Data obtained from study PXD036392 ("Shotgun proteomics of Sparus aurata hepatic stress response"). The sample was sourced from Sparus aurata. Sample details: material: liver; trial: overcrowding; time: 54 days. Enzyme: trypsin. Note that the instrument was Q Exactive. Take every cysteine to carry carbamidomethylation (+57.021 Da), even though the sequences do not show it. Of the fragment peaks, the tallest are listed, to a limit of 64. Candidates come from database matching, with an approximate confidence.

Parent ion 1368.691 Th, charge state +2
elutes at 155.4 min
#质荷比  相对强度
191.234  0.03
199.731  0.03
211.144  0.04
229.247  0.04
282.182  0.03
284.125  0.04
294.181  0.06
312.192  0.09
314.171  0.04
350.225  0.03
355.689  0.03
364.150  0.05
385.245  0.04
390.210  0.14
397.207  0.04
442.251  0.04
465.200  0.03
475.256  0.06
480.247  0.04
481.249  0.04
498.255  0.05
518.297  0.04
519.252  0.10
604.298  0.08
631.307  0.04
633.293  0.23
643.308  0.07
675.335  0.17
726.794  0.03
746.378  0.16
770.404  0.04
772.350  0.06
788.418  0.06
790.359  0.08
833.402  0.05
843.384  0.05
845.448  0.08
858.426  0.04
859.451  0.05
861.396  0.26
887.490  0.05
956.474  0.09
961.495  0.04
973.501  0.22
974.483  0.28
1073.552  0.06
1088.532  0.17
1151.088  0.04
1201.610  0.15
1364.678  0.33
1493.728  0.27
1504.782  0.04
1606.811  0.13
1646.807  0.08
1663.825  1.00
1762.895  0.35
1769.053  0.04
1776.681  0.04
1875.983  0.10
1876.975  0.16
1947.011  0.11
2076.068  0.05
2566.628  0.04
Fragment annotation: 390.210 [y3 +SQR], 519.252 [y4 +E], 633.293 [y5 +N], 746.378 [y6 +L], 845.448 [y7 +V], 973.501 [y8 +Q], 1088.532 [y9 +D], 1201.610 [y10 +L], 1364.678 [y11 +Y], 1493.728 [y12 +E], 1606.811 [y13 +L], 1663.825 [y14 +G], 1762.895 [y15 +V], 1875.983 [y16 +L], 1947.011 [y17 +A], 2076.068 [y18 +E], 284.125 [b3 +DAP], 397.207 [b4 +I], 498.255 [b5 +T], 790.359 [b7 +YE], 861.396 [b8 +A], 974.483 [b9 +L], 1073.552 [b10 +V], 1646.807 [y14-NH3], 480.247 [b5-H2O], 643.308 [b6-H2O], 772.350 [b7-H2O], 843.384 [b8-H2O], 956.474 [b9-H2O], 833.402 [a8], 211.144 [internal-PI], 282.182 [internal-API], 294.181 [internal-PIT-H2O], 312.192 [internal-PIT], 314.171 [internal-EAL], 364.150 [internal-YEA], 465.200 [internal-TYEA], 475.256 [internal-PITY], 604.298 [internal-PITYE], 675.335 [internal-PITYEA], 1876.975 [y16 13C]
First choice: DAPITYEALVGLEYLDQVLNESQR
Posterior probability: 99%
Runners-up: nothing close
Calculated mass: 2735.3654 Da; Matched intensity: 87%; Backbone bonds with an ion: 19 of 23; Observed mass: 2735.367 Da; Residues whose order the peaks leave open: D1-P3, S22-R24